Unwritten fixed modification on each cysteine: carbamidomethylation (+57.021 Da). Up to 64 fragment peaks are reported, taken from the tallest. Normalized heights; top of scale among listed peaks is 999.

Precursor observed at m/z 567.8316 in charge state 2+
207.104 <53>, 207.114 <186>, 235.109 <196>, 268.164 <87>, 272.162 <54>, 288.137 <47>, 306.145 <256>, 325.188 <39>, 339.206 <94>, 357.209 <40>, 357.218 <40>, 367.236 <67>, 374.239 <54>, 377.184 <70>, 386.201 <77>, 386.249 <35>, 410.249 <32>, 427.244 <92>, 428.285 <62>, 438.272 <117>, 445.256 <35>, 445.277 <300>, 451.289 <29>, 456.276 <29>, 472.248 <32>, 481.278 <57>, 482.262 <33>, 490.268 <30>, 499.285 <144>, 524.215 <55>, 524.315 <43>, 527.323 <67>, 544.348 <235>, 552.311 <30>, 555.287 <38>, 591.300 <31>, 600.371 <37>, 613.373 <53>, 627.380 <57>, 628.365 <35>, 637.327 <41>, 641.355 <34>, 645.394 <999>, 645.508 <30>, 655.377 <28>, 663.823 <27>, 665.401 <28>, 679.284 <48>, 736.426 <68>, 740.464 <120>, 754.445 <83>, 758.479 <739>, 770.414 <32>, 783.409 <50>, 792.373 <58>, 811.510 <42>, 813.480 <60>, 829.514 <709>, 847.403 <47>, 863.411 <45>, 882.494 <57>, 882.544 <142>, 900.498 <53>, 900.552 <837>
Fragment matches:
645.394,y6
900.552,y9
758.479,y7
829.514,y8
445.277,y4
306.145,b3
544.348,y5
235.109,b2
207.114,a2
882.544,y9-H2O
740.464,y7-H2O
386.201,TVAN internal
377.184,b4
527.323,y5-NH3
627.380,y6-H2O
374.239,y3
272.162,TVA internal
288.137,b3-H2O
524.315,y10(2+)
811.510,y8-H2O
628.365,y6-NH3
490.268,b5
Proposed peptides:
* SFAALTVANLK | 99%
Modified residues: none | Share of listed intensity explained: 71% | Bonds covered: 8 of 10 | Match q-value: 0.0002

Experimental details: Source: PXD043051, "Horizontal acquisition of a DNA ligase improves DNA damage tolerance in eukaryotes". The sample originates from Adineta vaga. Experimental condition: material: whole animal soluble protein extract. enzyme=trypsin. Spectra were acquired on timsTOF Pro.